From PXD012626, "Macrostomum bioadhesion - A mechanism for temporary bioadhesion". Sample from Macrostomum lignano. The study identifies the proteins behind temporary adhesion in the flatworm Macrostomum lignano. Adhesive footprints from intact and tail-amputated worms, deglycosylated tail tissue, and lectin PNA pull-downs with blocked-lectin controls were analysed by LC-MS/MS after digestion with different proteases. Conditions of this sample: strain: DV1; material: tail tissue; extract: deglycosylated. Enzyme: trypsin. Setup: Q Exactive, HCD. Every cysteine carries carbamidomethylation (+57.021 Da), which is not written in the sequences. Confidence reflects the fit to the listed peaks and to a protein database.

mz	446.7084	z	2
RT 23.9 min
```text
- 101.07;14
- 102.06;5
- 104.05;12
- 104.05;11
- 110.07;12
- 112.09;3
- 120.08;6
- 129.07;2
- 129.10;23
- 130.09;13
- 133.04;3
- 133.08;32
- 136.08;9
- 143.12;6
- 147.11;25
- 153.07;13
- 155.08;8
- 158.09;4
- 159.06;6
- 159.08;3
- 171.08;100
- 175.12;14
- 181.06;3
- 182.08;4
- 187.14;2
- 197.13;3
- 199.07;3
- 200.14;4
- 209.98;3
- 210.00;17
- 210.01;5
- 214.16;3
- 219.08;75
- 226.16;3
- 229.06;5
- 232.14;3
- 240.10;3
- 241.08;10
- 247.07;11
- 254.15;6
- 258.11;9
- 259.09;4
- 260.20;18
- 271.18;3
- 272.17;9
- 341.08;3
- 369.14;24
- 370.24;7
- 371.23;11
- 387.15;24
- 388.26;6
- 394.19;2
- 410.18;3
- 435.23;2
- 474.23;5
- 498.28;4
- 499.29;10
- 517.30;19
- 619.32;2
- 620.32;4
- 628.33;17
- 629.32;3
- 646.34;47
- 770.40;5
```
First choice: DMEEQIK [0.99]
Modified residues: none
Error: +1.6 ppm
Explained intensity: 51%
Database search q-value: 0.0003
Precursor neutral mass: 891.402 Da
Order taken from the database: D1-M2
Identified fragments: 101.07 immonium Q; 102.06 immonium E; 104.05 immonium M; 129.10 y1-H2O; 130.09 y1-NH3; 147.11 y1; 219.08 a2; 229.06 b2-H2O; 247.07 b2; 260.20 y2; 369.14 internal-EEQ-H2O; 370.24 y3-H2O; 371.23 y3-NH3; 387.15 internal-EEQ; 388.26 y3; 499.29 y4-H2O; 517.30 y4; 628.33 y5-H2O; 629.32 y5-NH3; 646.34 y5